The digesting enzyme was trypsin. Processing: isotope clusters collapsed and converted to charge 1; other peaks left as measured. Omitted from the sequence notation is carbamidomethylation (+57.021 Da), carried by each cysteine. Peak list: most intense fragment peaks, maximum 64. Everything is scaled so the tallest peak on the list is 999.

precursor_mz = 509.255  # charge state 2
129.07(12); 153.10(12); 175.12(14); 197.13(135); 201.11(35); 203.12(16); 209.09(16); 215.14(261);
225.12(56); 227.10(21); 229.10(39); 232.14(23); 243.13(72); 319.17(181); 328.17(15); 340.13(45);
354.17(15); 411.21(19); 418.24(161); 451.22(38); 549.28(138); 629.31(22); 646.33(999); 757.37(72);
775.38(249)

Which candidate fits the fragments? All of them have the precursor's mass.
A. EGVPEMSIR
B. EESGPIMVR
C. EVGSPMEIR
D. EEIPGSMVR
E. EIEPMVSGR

Answer: E (EIEPMVSGR).

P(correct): 0.99
Fragment assignments: y1 at 175.12, PM-CO internal at 201.11, EP-H2O internal at 209.09, a2 at 215.14, b2-H2O at 225.12, EP internal at 227.10, PM internal at 229.10, y2 at 232.14, b2 at 243.13, y3 at 319.17, PMV internal at 328.17, b3-H2O at 354.17, y4 at 418.24, b4-H2O at 451.22, y5 at 549.28, y6-NH3 at 629.31, y6 at 646.33, y7-H2O at 757.37, y7 at 775.38